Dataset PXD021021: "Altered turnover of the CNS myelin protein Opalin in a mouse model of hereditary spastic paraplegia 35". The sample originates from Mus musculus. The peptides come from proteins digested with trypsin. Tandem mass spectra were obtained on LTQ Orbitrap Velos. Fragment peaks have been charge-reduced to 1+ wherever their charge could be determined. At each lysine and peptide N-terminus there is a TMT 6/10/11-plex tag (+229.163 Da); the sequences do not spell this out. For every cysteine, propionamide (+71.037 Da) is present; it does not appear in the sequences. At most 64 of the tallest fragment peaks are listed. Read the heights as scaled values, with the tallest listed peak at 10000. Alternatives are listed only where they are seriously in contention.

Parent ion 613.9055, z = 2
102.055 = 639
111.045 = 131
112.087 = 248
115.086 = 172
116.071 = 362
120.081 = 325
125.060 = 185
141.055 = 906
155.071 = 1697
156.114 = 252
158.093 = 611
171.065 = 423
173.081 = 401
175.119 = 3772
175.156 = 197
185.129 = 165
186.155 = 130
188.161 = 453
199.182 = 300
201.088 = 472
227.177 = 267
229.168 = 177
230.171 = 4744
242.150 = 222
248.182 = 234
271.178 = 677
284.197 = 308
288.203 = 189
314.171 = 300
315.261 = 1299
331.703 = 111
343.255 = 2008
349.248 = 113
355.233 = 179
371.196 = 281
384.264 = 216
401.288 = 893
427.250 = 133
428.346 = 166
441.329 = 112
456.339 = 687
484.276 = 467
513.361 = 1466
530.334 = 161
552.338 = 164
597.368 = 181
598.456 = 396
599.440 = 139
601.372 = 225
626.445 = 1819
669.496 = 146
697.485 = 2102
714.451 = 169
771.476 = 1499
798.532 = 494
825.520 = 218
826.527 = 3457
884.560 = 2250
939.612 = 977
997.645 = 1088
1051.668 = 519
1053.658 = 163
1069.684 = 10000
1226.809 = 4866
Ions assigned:
  175.119 y1 +R
  288.203 y2 +L
  401.288 y3 +L
  530.334 y4 +E
  601.372 y5 +A
  714.451 y6 +L
  771.476 y7 +G
  884.560 y8 +L
  343.255 b1 +L
  456.339 b2 +L
  513.361 b3 +G
  626.445 b4 +L
  697.485 b5 +A
  826.527 b6 +E
  939.612 b7 +L
  158.093 y1-NH3
  271.178 y2-NH3
  384.264 y3-NH3
  315.261 a1
  428.346 a2
  798.532 a6
  1226.809 p
  185.129 int LA
  199.182 int LL-CO
  201.088 int AE
  227.177 int LL
  242.150 int GLA
  284.197 int LGL
  314.171 int LAE
  355.233 int LGLA
  371.196 int GLAE
  102.055 Imm-E
  112.087 Imm-R-NH3
  230.171 tag ion
Best match: LLGLAELLR, very high, 99%
Chemical formula: C54[13C]4H104N13[15N]O14; Monoisotopic mass: 1225.7961 Da; Error: +0.3 ppm; Matched intensity: 66%; Cleavages seen: 8 of 8; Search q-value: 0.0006; Protein match: Neuroblastoma amplified sequence (Nbas, E9Q411); Position in protein: 1261-1269; Taxon: Mus musculus; Observed mass: 1225.796 Da; Residues whose order the peaks leave open: none